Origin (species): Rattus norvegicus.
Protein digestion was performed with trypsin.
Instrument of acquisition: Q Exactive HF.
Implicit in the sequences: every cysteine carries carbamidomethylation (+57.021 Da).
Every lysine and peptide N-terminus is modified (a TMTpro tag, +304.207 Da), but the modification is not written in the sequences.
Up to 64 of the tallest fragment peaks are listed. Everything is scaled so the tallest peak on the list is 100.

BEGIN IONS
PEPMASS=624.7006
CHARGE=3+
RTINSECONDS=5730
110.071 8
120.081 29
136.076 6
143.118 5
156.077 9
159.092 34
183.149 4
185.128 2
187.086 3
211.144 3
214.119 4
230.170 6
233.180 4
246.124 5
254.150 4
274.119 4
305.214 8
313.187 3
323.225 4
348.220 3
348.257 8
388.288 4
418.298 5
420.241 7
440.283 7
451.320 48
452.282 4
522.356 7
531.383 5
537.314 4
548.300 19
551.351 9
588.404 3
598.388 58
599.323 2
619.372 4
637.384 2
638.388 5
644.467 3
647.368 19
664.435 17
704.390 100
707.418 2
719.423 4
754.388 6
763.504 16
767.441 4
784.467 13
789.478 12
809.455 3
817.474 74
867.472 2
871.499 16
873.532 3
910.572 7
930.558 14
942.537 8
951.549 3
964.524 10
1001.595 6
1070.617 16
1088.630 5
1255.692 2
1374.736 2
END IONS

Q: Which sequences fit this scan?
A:
* DQVGILASWFK (0.99)

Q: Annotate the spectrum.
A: 120.081 [immonium F]; 159.092 [immonium W]; 185.128 [internal-LA]; 246.124 [internal-SW-CO]; 274.119 [internal-SW]; 305.214 [tag ion]; 420.241 [b1]; 451.320 [y1]; 548.300 [b2]; 598.388 [y2]; 619.372 [a3]; 647.368 [b3]; 704.390 [b4]; 767.441 [y3-NH3]; 784.467 [y3]; 789.478 [a5]; 817.474 [b5]; 871.499 [y4]; 930.558 [b6]; 942.537 [y5]; 1001.595 [b7]; 1070.617 [b8-H2O]; 1088.630 [b8]

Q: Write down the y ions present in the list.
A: y1, y2, y3, y4 and y5.

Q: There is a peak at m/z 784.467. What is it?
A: Ion y3 is the peak at m/z 784.467: the last 3 residues (WFK), charge 1+.

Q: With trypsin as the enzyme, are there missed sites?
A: No missed sites.

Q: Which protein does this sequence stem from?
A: Sterile alpha motif domain containing 4B (Samd4b, A0A1W2Q6J6), residues 5 to 15.